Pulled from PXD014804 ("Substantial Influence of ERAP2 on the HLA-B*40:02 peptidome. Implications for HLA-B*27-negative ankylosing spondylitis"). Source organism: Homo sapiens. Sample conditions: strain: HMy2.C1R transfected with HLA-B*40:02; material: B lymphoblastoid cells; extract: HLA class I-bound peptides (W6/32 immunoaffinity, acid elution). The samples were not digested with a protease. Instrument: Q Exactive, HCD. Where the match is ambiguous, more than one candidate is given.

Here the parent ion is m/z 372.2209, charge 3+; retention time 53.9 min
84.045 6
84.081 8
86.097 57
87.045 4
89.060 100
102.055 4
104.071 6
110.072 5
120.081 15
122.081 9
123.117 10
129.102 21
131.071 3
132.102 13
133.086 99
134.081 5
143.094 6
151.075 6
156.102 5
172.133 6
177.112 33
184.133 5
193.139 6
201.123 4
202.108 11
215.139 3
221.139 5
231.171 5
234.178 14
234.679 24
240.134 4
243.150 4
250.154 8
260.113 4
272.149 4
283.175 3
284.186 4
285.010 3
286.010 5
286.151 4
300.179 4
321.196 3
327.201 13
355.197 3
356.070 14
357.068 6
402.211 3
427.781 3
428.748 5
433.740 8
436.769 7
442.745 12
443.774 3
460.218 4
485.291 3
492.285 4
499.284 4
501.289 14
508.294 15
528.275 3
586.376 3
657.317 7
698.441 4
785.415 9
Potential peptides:
1) VERELEKVL, probability 80%
Measured neutral mass: 1113.641 Da
Assignments:
84.045 6 E-H2O immonium
84.081 8 K-NH3 immonium
86.097 57 L/I immonium
87.045 4 unknown
89.060 100 unknown
102.055 4 E immonium
104.071 6 unknown
110.072 5 unknown
120.081 15 unknown
122.081 9 unknown
123.117 10 unknown
129.102 21 unknown
131.071 3 unknown
132.102 13 y1
133.086 99 unknown
134.081 5 unknown
143.094 6 unknown
151.075 6 unknown
156.102 5 unknown
172.133 6 unknown
177.112 33 unknown
184.133 5 unknown
193.139 6 unknown
201.123 4 a2
202.108 11 unknown
215.139 3 unknown
221.139 5 unknown
231.171 5 y2
234.178 14 unknown
234.679 24 unknown
240.134 4 unknown
243.150 4 unknown
250.154 8 unknown
260.113 4 unknown
272.149 4 unknown
283.175 3 unknown
284.186 4 unknown
285.010 3 unknown
286.010 5 unknown
286.151 4 unknown
300.179 4 unknown
321.196 3 unknown
327.201 13 unknown
355.197 3 unknown
356.070 14 unknown
357.068 6 unknown
402.211 3 unknown
427.781 3 unknown
428.748 5 unknown
433.740 8 b7-H2O++
436.769 7 unknown
442.745 12 b7++
443.774 3 y7++
460.218 4 unknown
485.291 3 unknown
492.285 4 b8++
499.284 4 y8-H2O++
501.289 14 unknown
508.294 15 y8++
528.275 3 unknown
586.376 3 unknown
657.317 7 unknown
698.441 4 unknown
785.415 9 unknown